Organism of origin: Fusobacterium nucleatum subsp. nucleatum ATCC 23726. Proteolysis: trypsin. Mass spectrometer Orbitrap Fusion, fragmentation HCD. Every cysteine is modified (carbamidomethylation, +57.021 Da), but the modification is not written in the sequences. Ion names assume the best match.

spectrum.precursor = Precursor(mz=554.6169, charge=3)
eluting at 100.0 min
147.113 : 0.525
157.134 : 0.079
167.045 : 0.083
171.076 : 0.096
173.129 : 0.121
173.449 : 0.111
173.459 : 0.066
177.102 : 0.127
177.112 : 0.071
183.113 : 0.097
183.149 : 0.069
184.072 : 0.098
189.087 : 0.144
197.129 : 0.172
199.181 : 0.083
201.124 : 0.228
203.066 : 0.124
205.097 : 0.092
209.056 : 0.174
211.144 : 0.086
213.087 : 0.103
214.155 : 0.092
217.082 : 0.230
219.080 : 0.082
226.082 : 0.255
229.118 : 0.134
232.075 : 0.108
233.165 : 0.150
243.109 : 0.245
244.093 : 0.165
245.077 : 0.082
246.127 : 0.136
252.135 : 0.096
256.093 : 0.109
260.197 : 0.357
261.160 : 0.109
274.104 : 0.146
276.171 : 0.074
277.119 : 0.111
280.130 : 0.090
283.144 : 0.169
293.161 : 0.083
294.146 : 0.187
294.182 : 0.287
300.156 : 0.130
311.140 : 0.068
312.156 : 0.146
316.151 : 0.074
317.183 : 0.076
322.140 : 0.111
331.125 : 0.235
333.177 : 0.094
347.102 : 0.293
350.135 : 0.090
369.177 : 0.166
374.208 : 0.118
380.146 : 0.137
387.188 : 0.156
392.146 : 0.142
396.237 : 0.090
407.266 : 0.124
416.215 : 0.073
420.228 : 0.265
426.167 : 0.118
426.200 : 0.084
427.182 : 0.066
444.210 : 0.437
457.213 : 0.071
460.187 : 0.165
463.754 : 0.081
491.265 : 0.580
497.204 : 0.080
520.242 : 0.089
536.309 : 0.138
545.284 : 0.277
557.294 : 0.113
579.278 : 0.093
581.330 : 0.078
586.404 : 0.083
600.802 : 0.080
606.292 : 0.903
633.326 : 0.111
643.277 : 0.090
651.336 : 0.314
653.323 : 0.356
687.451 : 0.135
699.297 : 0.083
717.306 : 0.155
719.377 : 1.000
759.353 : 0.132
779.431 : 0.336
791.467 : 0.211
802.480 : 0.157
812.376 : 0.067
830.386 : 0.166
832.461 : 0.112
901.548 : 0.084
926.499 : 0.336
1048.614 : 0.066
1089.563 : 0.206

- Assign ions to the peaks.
  147.113: y1, 173.129: a2, 183.113: b2-H2O, 201.124: b2, 256.093: SDA-H2O internal, 260.197: y2, 274.104: SDA internal, 300.156: DAI internal, 316.151: b3, 331.125: SDQ internal, 347.102: DAC internal, 387.188: ISDA internal, 416.215: a4, 420.228: y3, 426.200: b4-H2O, 427.182: b4-NH3, 444.210: b4, 460.187: LDAC internal, 491.265: y4, 557.294: b5, 606.292: y5, 719.377: y6, 759.353: b7, 812.376: b8-H2O, 830.386: b8, 832.461: y7

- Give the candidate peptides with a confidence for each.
    ISDQISDAILDACLK - 99%
Probably mixed in: NQISEYFKDEFLK, 3+, precursor 554.28. Ions: 243.109: b2, 407.266: y3, 536.309: y4, 651.336: y5, 779.431: y6, 926.499: y7, 1089.563: y8